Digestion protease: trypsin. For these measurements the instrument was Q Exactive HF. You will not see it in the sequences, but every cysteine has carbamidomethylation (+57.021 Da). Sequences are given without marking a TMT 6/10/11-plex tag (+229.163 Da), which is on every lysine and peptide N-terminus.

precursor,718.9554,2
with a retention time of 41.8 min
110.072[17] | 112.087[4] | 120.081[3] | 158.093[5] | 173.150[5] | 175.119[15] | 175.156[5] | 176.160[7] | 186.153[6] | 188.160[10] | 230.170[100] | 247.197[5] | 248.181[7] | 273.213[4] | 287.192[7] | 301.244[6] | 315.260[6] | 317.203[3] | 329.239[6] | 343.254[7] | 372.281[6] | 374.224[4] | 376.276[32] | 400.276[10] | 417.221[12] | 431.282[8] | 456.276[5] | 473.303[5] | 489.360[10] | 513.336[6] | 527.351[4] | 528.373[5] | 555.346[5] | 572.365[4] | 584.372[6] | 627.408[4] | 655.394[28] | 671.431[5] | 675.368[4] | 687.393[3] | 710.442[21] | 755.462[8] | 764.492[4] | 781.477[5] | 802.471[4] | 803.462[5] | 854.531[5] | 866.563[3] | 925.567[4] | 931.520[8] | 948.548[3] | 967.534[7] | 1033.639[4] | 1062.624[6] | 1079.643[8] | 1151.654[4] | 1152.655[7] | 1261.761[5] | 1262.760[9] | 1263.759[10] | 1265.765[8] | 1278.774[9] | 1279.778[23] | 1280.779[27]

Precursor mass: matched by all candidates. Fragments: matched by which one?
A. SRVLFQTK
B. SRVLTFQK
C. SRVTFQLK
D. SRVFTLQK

C
Matched ions (b and y): 4 for A, 4 for B, 6 for C and 4 for D.

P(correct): 99%
Fragment matches:
230.170: tag ion
376.276: y1
710.442: precursor-NH3²⁺
489.360: y2
931.520: b6-NH3
473.303: b2
456.276: b2-NH3
803.462: b5-NH3
555.346: b3-NH3
802.471: b5-H2O
112.087: immonium R-NH3
764.492: y4
120.081: immonium F
317.203: b1
948.548: b6